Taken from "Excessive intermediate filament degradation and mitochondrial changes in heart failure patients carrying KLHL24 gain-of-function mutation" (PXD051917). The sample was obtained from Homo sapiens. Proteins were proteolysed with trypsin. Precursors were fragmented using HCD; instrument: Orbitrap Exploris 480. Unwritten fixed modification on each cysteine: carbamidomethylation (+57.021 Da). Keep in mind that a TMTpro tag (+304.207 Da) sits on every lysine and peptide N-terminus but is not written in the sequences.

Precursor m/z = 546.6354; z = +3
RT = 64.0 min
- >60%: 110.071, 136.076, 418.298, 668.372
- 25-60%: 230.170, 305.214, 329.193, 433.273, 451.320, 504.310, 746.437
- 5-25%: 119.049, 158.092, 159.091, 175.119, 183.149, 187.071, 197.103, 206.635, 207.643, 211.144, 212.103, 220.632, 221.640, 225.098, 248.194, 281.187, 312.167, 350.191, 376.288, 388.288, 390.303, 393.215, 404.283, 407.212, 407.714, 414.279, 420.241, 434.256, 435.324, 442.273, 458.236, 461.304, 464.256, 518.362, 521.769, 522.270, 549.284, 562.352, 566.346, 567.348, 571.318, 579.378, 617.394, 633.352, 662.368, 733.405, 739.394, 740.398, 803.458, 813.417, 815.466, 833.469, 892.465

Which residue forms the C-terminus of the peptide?
That is arginine (R).

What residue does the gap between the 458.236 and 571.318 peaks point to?
The gap comes to 113.082. The residue that fits is leucine or isoleucine (L/I), residue mass 113.084.

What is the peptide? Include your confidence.
QALESHPLEPGR
Estimated probability: 99%

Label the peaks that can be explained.
110.071 is H immonium, 668.372 is y(6), 305.214 is intact tag, 504.310 is b(2), 329.193 is y(3), 433.273 is b(1), 746.437 is b(4), 175.119 is y(1), 571.318 is y(5), 617.394 is b(3), 833.469 is b(5), 312.167 is y(3)-NH3, 458.236 is y(4), 158.092 is y(1)-NH3, 892.465 is y(8)

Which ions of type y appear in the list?
y1, y3, y4, y5, y6 and y8.

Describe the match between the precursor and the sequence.
Theoretical m/z 546.6359; mass error -0.8 ppm.

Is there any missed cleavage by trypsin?
No, none.

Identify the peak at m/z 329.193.
The identity of the m/z 329.193 peak is y(3): the last 3 residues (PGR), charge 1+.